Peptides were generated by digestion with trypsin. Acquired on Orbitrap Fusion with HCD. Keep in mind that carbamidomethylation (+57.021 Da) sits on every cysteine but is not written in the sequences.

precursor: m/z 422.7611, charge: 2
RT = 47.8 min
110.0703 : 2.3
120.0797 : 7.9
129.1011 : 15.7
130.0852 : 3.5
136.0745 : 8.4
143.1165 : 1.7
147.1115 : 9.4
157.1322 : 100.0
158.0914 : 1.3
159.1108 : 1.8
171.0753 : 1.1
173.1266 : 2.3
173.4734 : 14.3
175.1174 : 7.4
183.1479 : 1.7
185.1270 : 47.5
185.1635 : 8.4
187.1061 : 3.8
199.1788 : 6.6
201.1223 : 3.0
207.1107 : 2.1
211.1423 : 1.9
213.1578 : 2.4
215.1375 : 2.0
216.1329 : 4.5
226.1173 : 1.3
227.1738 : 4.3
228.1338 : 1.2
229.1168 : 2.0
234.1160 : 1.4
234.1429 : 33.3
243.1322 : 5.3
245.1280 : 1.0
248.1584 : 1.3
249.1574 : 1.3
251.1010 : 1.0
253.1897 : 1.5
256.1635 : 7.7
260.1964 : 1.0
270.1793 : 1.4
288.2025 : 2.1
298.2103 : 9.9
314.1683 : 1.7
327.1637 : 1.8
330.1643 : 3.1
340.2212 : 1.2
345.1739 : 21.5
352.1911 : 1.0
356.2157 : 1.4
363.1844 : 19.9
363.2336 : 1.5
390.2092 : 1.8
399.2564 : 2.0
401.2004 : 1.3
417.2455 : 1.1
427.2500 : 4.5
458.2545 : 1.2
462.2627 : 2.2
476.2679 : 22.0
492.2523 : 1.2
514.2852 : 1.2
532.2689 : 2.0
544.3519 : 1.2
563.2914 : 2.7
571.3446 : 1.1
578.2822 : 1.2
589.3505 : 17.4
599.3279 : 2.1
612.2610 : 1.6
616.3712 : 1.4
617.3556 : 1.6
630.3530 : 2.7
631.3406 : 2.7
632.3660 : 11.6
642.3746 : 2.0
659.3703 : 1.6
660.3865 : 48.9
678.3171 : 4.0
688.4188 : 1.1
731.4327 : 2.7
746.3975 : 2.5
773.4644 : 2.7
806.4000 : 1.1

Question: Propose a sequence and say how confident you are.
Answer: ALALIESK
Confidence: confident
Also possible: none

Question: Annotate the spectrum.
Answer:
a2: 157.1322
y6: 660.3865
b2: 185.1270
y2: 234.1429
y4: 476.2679
y3-H2O: 345.1739
y3: 363.1844
y5: 589.3505
y1-H2O: 129.1011
int(LAL): 298.2103
y1: 147.1115
b3: 256.1635
int(LI-CO): 199.1788
int(IE): 243.1322
int(ALIE): 427.2500
y2-H2O: 216.1329
int(LI): 227.1738
y1-NH3: 130.0852
int(IES): 330.1643
y7: 773.4644
int(IE-CO): 215.1375
y6-H2O: 642.3746
int(LIE): 356.2157
y4-H2O: 458.2545
y5-H2O: 571.3446